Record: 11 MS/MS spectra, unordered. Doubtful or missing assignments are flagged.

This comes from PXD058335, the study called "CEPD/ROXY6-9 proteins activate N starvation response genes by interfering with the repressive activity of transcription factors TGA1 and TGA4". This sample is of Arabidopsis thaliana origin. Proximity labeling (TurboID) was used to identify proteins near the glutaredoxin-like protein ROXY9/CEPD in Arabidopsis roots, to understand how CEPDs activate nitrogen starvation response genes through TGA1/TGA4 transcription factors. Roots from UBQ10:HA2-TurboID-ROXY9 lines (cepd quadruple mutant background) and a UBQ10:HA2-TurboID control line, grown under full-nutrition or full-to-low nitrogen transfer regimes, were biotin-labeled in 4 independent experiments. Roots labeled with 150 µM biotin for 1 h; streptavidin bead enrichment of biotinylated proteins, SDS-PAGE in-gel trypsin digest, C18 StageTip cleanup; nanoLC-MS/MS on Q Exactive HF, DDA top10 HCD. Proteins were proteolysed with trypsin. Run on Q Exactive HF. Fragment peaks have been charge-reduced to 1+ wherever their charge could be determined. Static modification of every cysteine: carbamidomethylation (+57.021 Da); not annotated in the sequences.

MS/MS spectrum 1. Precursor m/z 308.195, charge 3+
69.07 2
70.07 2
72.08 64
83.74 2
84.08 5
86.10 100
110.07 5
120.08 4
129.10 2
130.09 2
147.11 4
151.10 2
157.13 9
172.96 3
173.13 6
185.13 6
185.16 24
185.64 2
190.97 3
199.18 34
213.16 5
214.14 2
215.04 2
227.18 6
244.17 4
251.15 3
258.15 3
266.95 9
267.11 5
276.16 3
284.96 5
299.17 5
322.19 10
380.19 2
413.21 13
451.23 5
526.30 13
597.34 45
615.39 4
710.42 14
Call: VLIALHEK - near certain, 99%
Fragment annotation:
mz,ion
72.08,imm V
84.08,imm K-NH3
86.10,imm L/I
110.07,imm H
129.10,y1-H2O
130.09,y1-NH3
147.11,y1
157.13,int(IA-CO)
185.13,int(IA)
185.16,a2
199.18,int(LI-CO)
213.16,b2
227.18,int(LI)
251.15,int(LH)
258.15,y2-H2O
267.11,int(HE)
276.16,y2
299.17,y5++
322.19,int(ALH)
380.19,int(LHE)
413.21,y3
451.23,int(ALHE)
526.30,y4
597.34,y5
710.42,y6

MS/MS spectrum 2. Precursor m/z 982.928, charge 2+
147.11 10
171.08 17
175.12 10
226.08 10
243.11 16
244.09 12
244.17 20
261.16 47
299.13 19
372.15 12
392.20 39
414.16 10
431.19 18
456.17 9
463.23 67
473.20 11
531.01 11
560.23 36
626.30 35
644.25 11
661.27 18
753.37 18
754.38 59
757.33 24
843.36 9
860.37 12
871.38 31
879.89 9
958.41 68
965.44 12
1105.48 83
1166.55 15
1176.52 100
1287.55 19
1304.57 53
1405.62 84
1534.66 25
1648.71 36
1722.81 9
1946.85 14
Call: STQNETQAFSNMYAMNK - near certain, 99%
Fragment annotation:
mz,ion
147.11,y1
171.08,b2-H2O
226.08,int(NE-H2O)
243.11,int(QN)
244.09,int(NE)
261.16,y2
299.13,b3-H2O
372.15,int(QNE)
392.20,y3
414.16,b4-NH3
431.19,b4
463.23,y4
473.20,int(TQNE)
560.23,b5
644.25,b6-NH3
757.33,y6
860.37,b8
871.38,y7
879.89,y15-H2O++
958.41,y8
1105.48,y9
1176.52,y10
1287.55,y11-NH3
1304.57,y11
1405.62,y12
1534.66,y13
1648.71,y14

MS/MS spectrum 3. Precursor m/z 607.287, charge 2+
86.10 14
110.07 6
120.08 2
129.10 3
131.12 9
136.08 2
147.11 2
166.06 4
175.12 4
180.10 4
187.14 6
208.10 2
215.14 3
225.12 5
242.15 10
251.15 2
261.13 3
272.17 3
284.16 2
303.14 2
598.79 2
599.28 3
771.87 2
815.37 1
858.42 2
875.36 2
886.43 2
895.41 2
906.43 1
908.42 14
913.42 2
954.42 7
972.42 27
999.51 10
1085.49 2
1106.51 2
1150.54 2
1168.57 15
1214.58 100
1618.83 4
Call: LQPSEAM(+15.99)YMK - likely, 70% / LQPSEAMYM(+15.99)K - long shot, 20%
Fragment annotation (top candidate):
mz,ion
86.10,imm L/I
129.10,y1-H2O
136.08,imm Y
147.11,y1
225.12,b2-NH3
242.15,b2
261.13,y2-NH3
875.36,y7
908.42,y8-CH4SO
954.42,y8-H2O
972.42,y8

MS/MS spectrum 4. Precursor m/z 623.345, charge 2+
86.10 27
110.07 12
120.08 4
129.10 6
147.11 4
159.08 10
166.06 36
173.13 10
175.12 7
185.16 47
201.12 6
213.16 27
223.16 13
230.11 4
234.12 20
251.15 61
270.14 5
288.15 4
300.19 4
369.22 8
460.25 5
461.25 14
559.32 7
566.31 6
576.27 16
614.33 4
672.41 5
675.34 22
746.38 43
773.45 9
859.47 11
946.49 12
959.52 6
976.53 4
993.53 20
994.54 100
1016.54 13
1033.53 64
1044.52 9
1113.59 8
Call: IVSSLAVDSAGAR - near certain, 99%
Fragment annotation:
mz,ion
86.10,imm L/I
159.08,int(SA)
173.13,int(SL-CO)
175.12,y1
185.16,a2
201.12,int(SL)
213.16,b2
270.14,int(SSL-H2O)
288.15,int(SSL)
300.19,b3
369.22,b4-H2O
461.25,y5
576.27,y6
675.34,y7
746.38,y8
859.47,y9
946.49,y10
1033.53,y11

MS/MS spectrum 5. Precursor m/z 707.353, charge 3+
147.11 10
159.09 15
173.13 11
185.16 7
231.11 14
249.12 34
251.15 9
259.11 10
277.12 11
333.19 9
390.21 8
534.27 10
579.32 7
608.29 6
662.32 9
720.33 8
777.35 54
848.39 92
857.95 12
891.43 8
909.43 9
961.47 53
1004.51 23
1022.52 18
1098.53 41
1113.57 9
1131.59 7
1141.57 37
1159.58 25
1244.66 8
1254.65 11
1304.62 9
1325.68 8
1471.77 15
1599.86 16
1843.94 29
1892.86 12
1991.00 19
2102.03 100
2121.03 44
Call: EFEDKFLLHLAGGEGSGWK - near certain, 99%
Fragment annotation:
mz,ion
147.11,y1
159.09,imm W
249.12,a2
251.15,int(LH)
259.11,b2-H2O
277.12,b2
333.19,y2
390.21,y3
534.27,y5
720.33,y7
777.35,y8
848.39,y9
857.95,y16++
891.43,b7-H2O
909.43,b7
961.47,y10
1004.51,b8-H2O
1022.52,b8
1098.53,y11
1131.59,a9
1141.57,b9-H2O
1159.58,b9
1254.65,b10-H2O
1325.68,b11-H2O
1471.77,y14
1599.86,y15
1843.94,y17
1991.00,y18

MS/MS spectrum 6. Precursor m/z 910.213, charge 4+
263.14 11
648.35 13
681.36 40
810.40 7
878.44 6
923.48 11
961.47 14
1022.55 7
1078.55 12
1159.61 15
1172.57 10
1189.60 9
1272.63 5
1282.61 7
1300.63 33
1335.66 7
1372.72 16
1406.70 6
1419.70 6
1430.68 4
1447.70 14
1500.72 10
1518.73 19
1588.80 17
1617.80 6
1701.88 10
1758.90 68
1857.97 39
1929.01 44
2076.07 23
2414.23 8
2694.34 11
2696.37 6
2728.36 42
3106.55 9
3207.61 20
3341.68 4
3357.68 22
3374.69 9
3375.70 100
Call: VYPATVAAHPSEPNQFAVGLTDGGVHVIEPPGPEGK - very likely, 90%
Fragment annotation:
mz,ion
263.14,b2
681.36,y7
810.40,y8
923.48,y9
1022.55,y10
1159.61,y11
1272.63,y25++
1372.72,y14
1588.80,y16
1701.88,y17
1758.90,y18
1857.97,y19
1929.01,y20
2076.07,y21
2728.36,y27
3106.55,y31
3207.61,y32
3357.68,y34-H2O
3375.70,y34

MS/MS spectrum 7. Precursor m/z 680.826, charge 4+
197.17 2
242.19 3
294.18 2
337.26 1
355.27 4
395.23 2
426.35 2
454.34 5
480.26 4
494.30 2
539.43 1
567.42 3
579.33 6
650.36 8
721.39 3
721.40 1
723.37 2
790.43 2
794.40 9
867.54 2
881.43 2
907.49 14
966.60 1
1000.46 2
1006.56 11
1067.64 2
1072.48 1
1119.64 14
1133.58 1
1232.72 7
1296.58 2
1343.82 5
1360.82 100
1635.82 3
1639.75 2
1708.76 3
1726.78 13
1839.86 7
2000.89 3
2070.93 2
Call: HSAALVAACISTIEHSTWNESNHGK - very likely, 90%
Fragment annotation:
mz,ion
480.26,b5
579.33,b6
650.36,b7
721.40,b8
881.43,b9
1000.46,y17++
1072.48,y9
1296.58,y11
1639.75,y14
1708.76,y15-H2O
1726.78,y15
1839.86,y16
2070.93,y18

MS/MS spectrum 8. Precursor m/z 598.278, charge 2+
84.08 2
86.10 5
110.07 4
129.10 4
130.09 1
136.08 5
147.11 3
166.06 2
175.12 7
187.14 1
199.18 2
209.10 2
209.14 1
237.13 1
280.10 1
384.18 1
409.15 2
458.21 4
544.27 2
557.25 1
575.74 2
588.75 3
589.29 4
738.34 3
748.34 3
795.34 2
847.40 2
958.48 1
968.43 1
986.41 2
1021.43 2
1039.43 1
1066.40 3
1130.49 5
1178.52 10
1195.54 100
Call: RWDYSSPER - very likely, 90%
Fragment annotation:
mz,ion
136.08,imm Y
175.12,y1
384.18,y3-NH3
458.21,b3
738.34,y6
795.34,b6
1021.43,b8
1039.43,y8
1195.54,prec

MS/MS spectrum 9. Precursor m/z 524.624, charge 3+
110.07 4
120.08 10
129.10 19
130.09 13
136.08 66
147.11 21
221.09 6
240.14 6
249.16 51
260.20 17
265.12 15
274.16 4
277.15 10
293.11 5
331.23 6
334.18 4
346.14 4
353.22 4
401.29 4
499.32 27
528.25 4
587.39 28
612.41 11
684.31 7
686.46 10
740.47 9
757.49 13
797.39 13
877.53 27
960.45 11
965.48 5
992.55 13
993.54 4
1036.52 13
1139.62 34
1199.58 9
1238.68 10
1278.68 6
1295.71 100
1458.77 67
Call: IYGVFDHQLPAALK - near certain, 99%
Fragment annotation:
mz,ion
110.07,imm H
120.08,imm F
129.10,y1-H2O
130.09,y1-NH3
136.08,imm Y
147.11,y1
221.09,int(YG)
240.14,int(PAA)
249.16,a2
260.20,y2
277.15,b2
331.23,y3
334.18,b3
353.22,int(LPAA)
499.32,y5
612.41,y6
740.47,y7
877.53,y8
960.45,b8
992.55,y9
1139.62,y10
1238.68,y11
1278.68,y12-NH3
1295.71,y12
1458.77,y13

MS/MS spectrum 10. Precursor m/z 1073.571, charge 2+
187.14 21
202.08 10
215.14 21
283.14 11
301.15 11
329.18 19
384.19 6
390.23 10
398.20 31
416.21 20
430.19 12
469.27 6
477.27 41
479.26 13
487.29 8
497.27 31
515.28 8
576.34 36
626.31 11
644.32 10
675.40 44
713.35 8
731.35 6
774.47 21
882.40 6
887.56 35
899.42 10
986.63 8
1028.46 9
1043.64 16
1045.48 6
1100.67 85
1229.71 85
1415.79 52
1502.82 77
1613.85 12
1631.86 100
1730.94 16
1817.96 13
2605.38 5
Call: TINSVESWEGGVLVVVSGSVK - near certain, 99%
Fragment annotation:
mz,ion
187.14,a2
202.08,int(NS)
215.14,b2
283.14,int(NSV-H2O)
301.15,int(NSV)
329.18,b3
390.23,y4
398.20,b4-H2O
416.21,b4
430.19,int(NSVE)
477.27,y5
487.29,a5
497.27,b5-H2O
515.28,b5
576.34,y6
626.31,b6-H2O
644.32,b6
675.40,y7
713.35,b7-H2O
731.35,b7
774.47,y8
887.56,y9
899.42,b8-H2O
986.63,y10
1028.46,b9-H2O
1043.64,y11
1100.67,y12
1229.71,y13
1415.79,y14
1502.82,y15
1613.85,y16-H2O
1631.86,y16
1730.94,y17
1817.96,y18

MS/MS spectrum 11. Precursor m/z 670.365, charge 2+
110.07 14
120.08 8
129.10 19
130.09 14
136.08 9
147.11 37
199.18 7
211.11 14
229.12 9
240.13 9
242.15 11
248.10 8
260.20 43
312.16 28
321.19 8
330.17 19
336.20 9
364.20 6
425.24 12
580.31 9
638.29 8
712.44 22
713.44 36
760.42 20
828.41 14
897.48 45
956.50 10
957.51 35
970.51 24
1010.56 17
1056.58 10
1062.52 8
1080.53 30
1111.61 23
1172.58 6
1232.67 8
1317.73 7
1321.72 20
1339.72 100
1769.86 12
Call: (+42.01)-SVTLHTNLGDIK - near certain, 99%
Fragment annotation:
mz,ion
110.07,imm H
129.10,y1-H2O
130.09,y1-NH3
147.11,y1
211.11,b2-H2O
229.12,b2
260.20,y2
312.16,b3-H2O
330.17,b3
425.24,b4-H2O
580.31,b5
760.42,y7
897.48,y8
1010.56,y9
1062.52,b10-H2O
1080.53,b10
1111.61,y10
1339.72,prec